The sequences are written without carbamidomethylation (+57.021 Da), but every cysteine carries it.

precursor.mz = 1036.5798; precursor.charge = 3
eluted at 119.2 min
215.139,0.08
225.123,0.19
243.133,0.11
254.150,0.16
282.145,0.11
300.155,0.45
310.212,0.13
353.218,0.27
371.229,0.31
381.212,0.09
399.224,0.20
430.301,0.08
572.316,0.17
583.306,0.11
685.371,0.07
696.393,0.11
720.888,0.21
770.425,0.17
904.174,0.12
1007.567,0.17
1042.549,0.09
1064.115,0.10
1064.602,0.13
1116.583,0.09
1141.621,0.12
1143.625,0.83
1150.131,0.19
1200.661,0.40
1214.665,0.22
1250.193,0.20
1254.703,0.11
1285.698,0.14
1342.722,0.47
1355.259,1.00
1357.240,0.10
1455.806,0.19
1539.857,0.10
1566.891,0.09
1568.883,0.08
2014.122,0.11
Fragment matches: none
Shortlist: unassigned
Measured neutral mass: 3106.718 Da

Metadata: Digestion was done with trypsin.